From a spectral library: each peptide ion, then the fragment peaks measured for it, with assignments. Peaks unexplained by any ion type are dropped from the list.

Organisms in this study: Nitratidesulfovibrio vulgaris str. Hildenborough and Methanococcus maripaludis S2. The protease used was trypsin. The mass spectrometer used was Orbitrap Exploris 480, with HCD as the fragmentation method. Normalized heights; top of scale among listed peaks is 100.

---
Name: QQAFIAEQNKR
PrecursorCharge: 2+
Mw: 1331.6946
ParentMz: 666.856
mz: [101.07, 120.08, 175.12, 239.12, 240.10, 257.13, 311.14, 328.16, 458.21, 545.32, 657.85, 658.35, 674.36, 745.40, 858.48, 1005.55, 1076.59]
intensity: [8, 10, 24, 13, 22, 15, 36, 10, 18, 13, 89, 100, 18, 63, 34, 27, 36]
ion: ["a1", "imm F", "y1", "b2-H2O", "b2-NH3", "b2", "b3-NH3", "b3", "b4-NH3", "y4", "parent-H2O^2+", "parent-NH3^2+", "y5", "y6", "y7", "y8", "y9"]
Estimated probability: 99%

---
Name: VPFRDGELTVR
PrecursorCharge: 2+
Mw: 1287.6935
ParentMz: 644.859
mz: [120.08, 169.13, 175.12, 197.13, 257.16, 488.32, 499.26, 586.81, 595.32, 615.33, 635.85, 636.35, 674.39, 789.41, 801.40, 914.48, 997.52, 1015.53, 1075.56, 1086.60, 1114.59]
intensity: [14, 9, 81, 8, 9, 27, 13, 77, 24, 31, 61, 100, 35, 27, 32, 14, 12, 27, 21, 25, 29]
ion: ["imm F", "a2", "y1", "b2", "y2-NH3", "y4", "b9-H2O^2+", "y10-NH3^2+", "y10^2+", "b5", "parent-H2O^2+", "parent-NH3^2+", "y6", "y7", "b7", "b8", "b9-H2O", "b9", "y9-NH3", "a10", "b10"]
Estimated probability: 99%

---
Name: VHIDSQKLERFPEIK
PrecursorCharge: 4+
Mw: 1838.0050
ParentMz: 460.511
mz: [101.07, 110.07, 120.08, 129.10, 130.09, 147.11, 209.14, 237.14, 260.20, 350.22, 435.74, 435.99, 465.25, 486.29, 516.30, 534.97, 580.35, 580.66, 687.89, 745.41, 790.41, 900.49]
intensity: [9, 32, 27, 100, 30, 45, 15, 46, 39, 9, 69, 49, 12, 9, 29, 19, 17, 27, 18, 46, 11, 9]
ion: ["imm Q", "imm H", "imm F", "y1-H2O", "y1-NH3", "y1", "a2", "b2", "y2", "b3", "y14^4+", "y14^4+ iso1", "b4", "y4", "y8^2+", "y13^3+", "y9^2+", "y14^3+", "y11^2+", "y12^2+", "b13^2+", "y7-H2O"]
Estimated probability: 99%